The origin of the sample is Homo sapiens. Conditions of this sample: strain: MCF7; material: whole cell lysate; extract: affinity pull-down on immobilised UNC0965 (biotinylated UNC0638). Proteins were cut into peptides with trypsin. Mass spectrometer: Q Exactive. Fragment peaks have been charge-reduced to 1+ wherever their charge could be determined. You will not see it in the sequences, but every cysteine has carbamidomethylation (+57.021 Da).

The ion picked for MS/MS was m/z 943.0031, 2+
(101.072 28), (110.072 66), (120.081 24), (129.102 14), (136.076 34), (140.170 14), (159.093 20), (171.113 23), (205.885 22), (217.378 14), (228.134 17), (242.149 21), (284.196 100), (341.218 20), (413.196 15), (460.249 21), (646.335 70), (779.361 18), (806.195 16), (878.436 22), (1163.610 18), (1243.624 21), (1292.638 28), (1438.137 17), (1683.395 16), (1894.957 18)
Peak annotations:
  284.196 b3
  646.335 y6
  101.072 immonium Q
  171.113 b2
  460.249 y5
  1243.624 y12
  341.218 int LVAG
  159.093 immonium W
  228.134 int VAG
  129.102 y1-H2O
ID: GLLVAGMGDVVNIWAGQGK
Match probability: 90%
Modified residues: none | Theoretical neutral mass: 1883.9928 Da | Error: -0.6 ppm | Matched intensity: 48% | Bonds covered: 5 of 18 | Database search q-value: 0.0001 | Measured neutral mass: 1883.992 Da | Order not fixed by the main ion series: G1-L2, V4-M7, G8-I13, A15-K19